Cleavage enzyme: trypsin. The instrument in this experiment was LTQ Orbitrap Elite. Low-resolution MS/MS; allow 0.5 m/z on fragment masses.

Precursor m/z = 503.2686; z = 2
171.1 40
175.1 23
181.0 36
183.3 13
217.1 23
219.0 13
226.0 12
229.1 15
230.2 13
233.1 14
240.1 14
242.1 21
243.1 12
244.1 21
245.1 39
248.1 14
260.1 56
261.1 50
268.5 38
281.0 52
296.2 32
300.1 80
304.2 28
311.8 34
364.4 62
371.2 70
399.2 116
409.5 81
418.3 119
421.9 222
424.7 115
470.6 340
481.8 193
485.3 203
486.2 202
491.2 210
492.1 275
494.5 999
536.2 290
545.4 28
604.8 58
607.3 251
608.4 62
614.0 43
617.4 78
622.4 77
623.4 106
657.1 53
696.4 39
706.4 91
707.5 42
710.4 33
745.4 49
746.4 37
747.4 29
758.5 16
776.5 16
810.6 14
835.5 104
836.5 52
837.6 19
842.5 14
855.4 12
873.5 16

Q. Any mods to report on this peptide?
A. The answer is yes: a heavy SILAC label on R9.

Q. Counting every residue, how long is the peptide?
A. The peptide has 9 residues.

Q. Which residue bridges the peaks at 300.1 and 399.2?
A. Difference 99.1, in line with valine (V) (residue mass 99.1).

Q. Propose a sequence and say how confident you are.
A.
1. VAEVAPEER[Label:13C(6)]: confident

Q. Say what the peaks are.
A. 181.0 -> y1, 536.2 -> y4, 607.3 -> y5, 304.2 -> y5++, 706.4 -> y6, 835.5 -> y7, 418.3 -> y7++, 171.1 -> b2, 300.1 -> b3, 399.2 -> b4, 696.4 -> b7, 494.5 -> p-H2O++, 608.4 -> y5 13C, 707.5 -> y6 13C, 836.5 -> y7 13C

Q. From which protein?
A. Splicing regulator SDE2 (SDE2, Q6IQ49), residues 354 to 362.